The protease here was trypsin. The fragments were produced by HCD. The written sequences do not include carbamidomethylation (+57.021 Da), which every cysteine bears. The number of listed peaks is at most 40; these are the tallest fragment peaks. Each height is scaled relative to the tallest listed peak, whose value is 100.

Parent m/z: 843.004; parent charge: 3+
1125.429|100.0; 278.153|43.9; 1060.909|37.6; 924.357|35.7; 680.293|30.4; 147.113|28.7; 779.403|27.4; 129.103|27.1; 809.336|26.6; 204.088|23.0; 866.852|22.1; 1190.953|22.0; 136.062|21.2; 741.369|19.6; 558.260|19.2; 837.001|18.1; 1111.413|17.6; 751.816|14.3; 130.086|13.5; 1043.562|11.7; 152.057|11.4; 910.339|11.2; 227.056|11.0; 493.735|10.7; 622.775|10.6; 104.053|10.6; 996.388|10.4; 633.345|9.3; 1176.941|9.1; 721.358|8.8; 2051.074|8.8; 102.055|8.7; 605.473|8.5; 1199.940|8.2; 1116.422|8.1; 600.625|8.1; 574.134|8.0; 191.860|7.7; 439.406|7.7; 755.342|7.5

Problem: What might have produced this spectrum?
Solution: ASRRGAEEEEEEEDDDSGEEMK
Estimated probability: 0.99

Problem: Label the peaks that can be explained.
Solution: 147.113 = y_1, 278.153 = y_2, 680.293 = y_6, 910.339 = y_8, 493.735 = b_9 2+, 558.260 = b_10 2+, 622.775 = b_11 2+, 751.816 = b_13 2+, 809.336 = b_14 2+, 866.852 = b_15 2+, 924.357 = b_16 2+, 996.388 = b_18 2+, 1060.909 = b_19 2+, 1125.429 = b_20 2+, 1190.953 = b_21 2+, 129.103 = y_1-H2O, 130.086 = y_1-NH3, 1116.422 = b_20-H2O 2+, 837.001 = precursor-H2O 3+, 102.055 = E immonium, 104.053 = M immonium

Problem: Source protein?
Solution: Dematin (DMTN, Q08495), residues 210 to 231.